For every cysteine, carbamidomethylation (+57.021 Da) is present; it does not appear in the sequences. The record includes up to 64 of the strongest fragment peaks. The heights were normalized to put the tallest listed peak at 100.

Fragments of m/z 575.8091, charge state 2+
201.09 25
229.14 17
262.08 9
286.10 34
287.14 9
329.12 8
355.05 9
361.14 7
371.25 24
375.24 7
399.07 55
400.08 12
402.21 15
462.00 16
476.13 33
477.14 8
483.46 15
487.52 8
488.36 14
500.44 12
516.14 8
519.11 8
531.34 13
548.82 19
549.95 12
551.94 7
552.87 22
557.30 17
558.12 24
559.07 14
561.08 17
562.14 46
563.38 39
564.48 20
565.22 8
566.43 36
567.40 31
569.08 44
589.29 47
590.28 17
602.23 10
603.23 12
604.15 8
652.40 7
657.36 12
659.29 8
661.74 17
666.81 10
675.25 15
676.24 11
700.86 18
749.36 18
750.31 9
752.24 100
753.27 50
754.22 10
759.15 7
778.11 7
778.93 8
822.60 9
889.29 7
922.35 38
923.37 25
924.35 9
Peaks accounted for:
752.24: y6
399.07: b4
753.27: y6 isotope
589.29: y5
562.14: b5
922.35: y8
566.43: parent-H2O++
286.10: b3
476.13: y4
923.37: y8 isotope
201.09: a2
590.28: y5 isotope
229.14: b2
675.25: b6
400.08: b4 isotope
262.08: y2
477.14: y4 isotope
889.29: b8
361.14: y3
Proposed peptide: DLGLYLDVSR - confident, 99%
Formula: C51H83N13O17; Calculated mass: 1149.6030 Da; Error: +0.6 ppm; Backbone bonds with an ion: 7 of 9; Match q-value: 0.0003; Measured neutral mass: 1149.604 Da; Order not shown by the fragments: D1-L2, S9-R10

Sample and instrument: Proteolysis was carried out with trypsin. Fragmented by CID. Expect fragment mass errors of up to 0.5 m/z.